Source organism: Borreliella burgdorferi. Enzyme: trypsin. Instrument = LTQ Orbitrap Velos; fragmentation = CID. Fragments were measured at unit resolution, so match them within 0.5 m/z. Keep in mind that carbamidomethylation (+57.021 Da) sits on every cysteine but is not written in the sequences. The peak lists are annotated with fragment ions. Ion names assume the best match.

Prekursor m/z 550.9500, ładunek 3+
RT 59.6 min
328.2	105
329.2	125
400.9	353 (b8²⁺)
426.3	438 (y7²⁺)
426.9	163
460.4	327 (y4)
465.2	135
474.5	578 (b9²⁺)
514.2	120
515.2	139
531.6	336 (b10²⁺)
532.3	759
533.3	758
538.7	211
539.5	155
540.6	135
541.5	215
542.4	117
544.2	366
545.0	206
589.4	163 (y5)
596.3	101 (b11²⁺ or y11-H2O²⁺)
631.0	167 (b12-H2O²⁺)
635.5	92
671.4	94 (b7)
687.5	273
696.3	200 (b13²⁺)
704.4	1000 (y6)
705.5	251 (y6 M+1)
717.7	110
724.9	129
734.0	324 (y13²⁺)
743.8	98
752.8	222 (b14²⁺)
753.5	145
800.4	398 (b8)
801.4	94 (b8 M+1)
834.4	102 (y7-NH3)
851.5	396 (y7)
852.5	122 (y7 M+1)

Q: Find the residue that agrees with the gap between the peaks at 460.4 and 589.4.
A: Difference 129.0, in line with glutamate (E) (residue mass 129.0).

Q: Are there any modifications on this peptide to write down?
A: Negative.

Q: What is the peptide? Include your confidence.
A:
1) AIRTGGDEFDESIIK	confident, 99%

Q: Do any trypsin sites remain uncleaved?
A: Yes; the enzyme missed 1, after R3.

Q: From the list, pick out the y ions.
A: y4, y5, y6, y7 and y13.